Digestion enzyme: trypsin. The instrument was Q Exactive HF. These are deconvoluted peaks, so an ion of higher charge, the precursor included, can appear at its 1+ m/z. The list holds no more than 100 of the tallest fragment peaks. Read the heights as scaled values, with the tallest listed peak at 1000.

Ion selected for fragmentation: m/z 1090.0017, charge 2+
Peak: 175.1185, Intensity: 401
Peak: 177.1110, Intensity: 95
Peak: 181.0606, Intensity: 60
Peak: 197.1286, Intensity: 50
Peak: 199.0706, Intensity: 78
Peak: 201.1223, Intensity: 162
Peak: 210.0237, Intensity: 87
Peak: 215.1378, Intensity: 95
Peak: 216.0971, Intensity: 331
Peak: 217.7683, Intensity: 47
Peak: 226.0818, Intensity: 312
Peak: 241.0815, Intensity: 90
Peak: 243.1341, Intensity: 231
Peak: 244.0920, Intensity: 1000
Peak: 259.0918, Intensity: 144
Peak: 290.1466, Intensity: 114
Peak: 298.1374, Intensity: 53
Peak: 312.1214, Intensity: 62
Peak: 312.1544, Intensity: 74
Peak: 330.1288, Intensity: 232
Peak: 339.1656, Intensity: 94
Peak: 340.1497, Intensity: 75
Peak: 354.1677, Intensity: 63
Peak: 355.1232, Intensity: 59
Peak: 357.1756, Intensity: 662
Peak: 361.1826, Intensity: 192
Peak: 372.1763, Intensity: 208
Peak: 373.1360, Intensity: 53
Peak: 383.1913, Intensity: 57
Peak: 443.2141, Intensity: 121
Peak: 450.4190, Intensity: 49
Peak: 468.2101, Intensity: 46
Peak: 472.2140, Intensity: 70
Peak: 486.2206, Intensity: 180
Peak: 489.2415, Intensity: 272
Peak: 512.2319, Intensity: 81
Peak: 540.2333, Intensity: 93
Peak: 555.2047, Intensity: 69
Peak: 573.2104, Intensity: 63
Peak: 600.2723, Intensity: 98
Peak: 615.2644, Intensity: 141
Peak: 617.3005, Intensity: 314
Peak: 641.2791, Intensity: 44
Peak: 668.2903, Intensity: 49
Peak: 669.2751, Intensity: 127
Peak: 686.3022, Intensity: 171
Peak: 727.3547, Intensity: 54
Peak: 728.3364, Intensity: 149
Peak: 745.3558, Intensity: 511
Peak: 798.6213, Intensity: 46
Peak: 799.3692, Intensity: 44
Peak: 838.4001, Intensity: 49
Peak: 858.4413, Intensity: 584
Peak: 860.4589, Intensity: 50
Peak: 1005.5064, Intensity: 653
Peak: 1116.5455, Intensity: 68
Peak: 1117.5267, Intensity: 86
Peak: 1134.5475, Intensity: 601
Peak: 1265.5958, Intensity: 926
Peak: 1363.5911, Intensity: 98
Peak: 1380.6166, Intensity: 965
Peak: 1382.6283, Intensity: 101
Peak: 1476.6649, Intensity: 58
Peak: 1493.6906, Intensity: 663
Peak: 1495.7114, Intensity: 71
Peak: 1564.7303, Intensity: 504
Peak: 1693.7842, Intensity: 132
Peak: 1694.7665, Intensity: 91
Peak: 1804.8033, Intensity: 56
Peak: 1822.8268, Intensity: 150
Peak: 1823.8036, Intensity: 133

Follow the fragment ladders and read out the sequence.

Precursor m/z 1090.0017 at 2+ works out to 2177.989 Da neutral mass.

Series: y; read from: C-terminus; start: water plus a proton (19.018):
y1 175.1185: +156.1007 = R
y2 290.1466: +115.0281 = D
y3 361.1826: +71.0360 = A
y4 489.2415: +128.0589 = Q
y5 617.3005: +128.0590 = Q
y6 745.3558: +128.0553 = Q
y7 858.4413: +113.0855 = L/I
y8 1005.5064: +147.0651 = F
y9 1134.5475: +129.0411 = E
y10 1265.5958: +131.0483 = M
y11 1380.6166: +115.0208 = D
y12 1493.6906: +113.0740 = L/I
y13 1564.7303: +71.0397 = A
y14 1693.7842: +129.0539 = E
y15 1822.8268: +129.0426 = E
Gap between the last y ion and the whole peptide (MH+): 356.17 = a gap, left open

Beginning at a proton (1.007), read the b ions from the N-terminus:
b2 244.0920: +243.0847 = a gap (could be D + Q, or E + N, or G + W, in either order)
b3 357.1756: +113.0836 = L/I
b4 486.2206: +129.0450 = E
b5 615.2644: +129.0438 = E
b6 686.3022: +71.0378 = A
b7 799.3692: +113.0670 = L/I

Result: <gap 243.0847>LEEALDMEFLQQQADR, incomplete where a mass is shown. L is written for L/I.

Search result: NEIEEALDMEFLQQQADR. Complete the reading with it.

The gap of 243.0847 is NE, calculated 243.086.
Calculated mass 2177.990 Da; observed 2177.989 Da.

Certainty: 0.99
Fragment annotation:
* 175.1185 = y1
* 290.1466 = y2
* 361.1826 = y3
* 489.2415 = y4
* 617.3005 = y5
* 745.3558 = y6
* 858.4413 = y7
* 1005.5064 = y8
* 1134.5475 = y9
* 1265.5958 = y10
* 1380.6166 = y11
* 1493.6906 = y12
* 1564.7303 = y13
* 1693.7842 = y14
* 1822.8268 = y15
* 244.0920 = b2
* 357.1756 = b3
* 486.2206 = b4
* 615.2644 = b5
* 686.3022 = b6
* 799.3692 = b7
* 472.2140 = y4-NH3
* 600.2723 = y5-NH3
* 727.3547 = y6-H2O
* 728.3364 = y6-NH3
* 1116.5455 = y9-H2O
* 1117.5267 = y9-NH3
* 1363.5911 = y11-NH3
* 1476.6649 = y12-NH3
* 838.4001 = y14-H2O^2
* 1804.8033 = y15-H2O
* 226.0818 = b2-H2O
* 339.1656 = b3-H2O
* 340.1497 = b3-NH3
* 468.2101 = b4-H2O
* 668.2903 = b6-H2O
* 669.2751 = b6-NH3
* 216.0971 = a2
* 215.1378 = int EI-CO
* 241.0815 = int EE-H2O
* 243.1341 = int EI
* 259.0918 = int EE
* 330.1288 = int EEA
* 354.1677 = int EIE-H2O
* 372.1763 = int EIE
* 443.2141 = int IEEA